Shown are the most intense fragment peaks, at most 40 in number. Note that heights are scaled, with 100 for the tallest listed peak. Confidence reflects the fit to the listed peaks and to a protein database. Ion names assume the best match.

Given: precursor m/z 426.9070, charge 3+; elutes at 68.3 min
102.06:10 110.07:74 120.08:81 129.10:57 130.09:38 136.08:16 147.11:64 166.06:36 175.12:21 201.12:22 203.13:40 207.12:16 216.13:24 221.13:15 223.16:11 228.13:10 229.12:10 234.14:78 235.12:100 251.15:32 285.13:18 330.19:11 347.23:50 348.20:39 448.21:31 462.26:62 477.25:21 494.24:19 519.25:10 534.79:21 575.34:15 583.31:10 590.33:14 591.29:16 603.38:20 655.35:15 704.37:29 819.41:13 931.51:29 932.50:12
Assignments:
147.11 → y_1
234.14 → y_2
347.23 → y_3
462.26 → y_4
575.34 → y_5
931.51 → y_8
534.79 → y_9^2+
583.31 → y_10^2+
348.20 → b_3
590.33 → b_5
704.37 → b_6
129.10 → y_1-18
130.09 → y_1-17
216.13 → y_2-18
330.19 → b_3-18
201.12 → int LS
207.12 → int PH-28
223.16 → int HL-28
228.13 → int NL
229.12 → int LD
235.12 → int PH
251.15 → int HL
477.25 → int PHLE
494.24 → int HLEN
591.29 → int PHLEN
102.06 → Imm-E
110.07 → Imm-H
Best match: LPHLENLDLSK
Confidence: 99%
Mods: none | Formula: C57H95N15O18 | Theoretical neutral mass: 1277.6980 Da | Precursor mass error: +1.0 ppm | Share of listed intensity explained: 73% | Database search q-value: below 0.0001 | Organism: Dicentrarchus labrax | Observed mass: 1277.699 Da

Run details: Taxon: Dicentrarchus labrax. Conditions of this sample: material: liver; time: 85 days of feeding. The enzyme used for digestion was trypsin. Measured on Q Exactive.